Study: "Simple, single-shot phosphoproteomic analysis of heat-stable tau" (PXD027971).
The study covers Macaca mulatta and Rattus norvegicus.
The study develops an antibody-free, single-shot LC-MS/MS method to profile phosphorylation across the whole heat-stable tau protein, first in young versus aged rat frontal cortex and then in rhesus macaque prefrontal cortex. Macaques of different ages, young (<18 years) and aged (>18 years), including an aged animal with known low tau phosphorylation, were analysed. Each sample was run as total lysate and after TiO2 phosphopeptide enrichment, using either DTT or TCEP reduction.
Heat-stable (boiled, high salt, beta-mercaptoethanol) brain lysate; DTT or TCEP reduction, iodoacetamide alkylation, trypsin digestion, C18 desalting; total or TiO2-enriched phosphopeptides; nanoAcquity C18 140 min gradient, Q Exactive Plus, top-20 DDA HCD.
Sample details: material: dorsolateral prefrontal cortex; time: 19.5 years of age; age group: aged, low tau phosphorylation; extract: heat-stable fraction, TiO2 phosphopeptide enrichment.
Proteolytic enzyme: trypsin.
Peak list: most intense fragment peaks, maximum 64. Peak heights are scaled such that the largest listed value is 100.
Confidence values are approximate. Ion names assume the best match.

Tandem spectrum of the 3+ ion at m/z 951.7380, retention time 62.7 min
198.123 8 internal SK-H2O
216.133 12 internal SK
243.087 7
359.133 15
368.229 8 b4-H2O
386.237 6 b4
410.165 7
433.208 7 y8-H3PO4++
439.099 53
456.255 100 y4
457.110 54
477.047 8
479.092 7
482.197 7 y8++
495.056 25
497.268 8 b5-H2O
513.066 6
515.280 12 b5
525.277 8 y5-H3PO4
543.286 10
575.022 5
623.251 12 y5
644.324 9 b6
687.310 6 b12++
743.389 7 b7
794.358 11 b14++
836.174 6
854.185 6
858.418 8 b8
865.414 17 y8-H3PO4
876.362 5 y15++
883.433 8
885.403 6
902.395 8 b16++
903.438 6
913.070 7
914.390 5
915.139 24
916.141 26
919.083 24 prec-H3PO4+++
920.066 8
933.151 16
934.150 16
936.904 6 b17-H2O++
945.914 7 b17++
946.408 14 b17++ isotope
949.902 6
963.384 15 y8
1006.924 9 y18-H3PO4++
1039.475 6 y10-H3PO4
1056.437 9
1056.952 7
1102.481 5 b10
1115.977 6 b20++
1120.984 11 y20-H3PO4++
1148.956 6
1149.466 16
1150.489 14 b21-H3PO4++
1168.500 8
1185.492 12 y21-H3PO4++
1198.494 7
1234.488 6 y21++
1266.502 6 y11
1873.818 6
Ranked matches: {"LGSKEEVDEDRDVDESSPQDS[Phospho]PPSR": 0.99}
Mods: phosphorylation on S21 | Theoretical neutral mass: 2852.1985 Da | Error: -2.2 ppm | Intensity explained: 50% | Precursor neutral mass: 2852.192 Da | Stretches of unproven order: L1-K4, E9-D10, R11-D12, V13-D14, E15-S16, P18-D20, P22-R25